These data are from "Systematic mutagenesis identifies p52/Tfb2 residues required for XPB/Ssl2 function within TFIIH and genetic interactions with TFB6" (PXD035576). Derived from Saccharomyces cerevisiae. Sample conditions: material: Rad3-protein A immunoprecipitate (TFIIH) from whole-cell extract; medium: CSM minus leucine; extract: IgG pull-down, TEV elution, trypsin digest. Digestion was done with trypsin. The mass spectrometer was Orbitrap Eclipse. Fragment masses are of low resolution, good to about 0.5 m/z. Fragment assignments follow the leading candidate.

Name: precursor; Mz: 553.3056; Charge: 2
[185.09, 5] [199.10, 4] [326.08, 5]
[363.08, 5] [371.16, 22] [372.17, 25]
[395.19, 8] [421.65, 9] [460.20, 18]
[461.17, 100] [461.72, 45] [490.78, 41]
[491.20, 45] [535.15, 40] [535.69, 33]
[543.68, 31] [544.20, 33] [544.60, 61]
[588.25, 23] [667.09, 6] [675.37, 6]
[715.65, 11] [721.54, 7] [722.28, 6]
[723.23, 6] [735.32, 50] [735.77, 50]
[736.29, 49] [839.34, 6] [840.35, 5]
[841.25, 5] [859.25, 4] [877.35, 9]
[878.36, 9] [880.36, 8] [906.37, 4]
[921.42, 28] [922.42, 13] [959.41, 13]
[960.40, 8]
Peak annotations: 363.08 is y3 +TDK; 460.20 is y4 +P; 588.25 is y5 +K; 735.32 is y6 +F; 921.42 is y7 +W; 461.17 is y7++; 185.09 is b2 +IA; 371.16 is b3 +W; 372.17 is b6++ +FKP; 959.41 is b8 +TD; 544.60 is precursor-H2O++; 922.42 is y7 isotope; 960.40 is b8 isotope
Call: IAWFKPTDK
Reliability: 99%
Monoisotopic mass: 1104.5968 Da
Error: -0.1 ppm
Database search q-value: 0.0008
Organism: Saccharomyces cerevisiae
Precursor neutral mass: 1104.597 Da
Order not fixed by the main ion series: I1-A2, T7-D8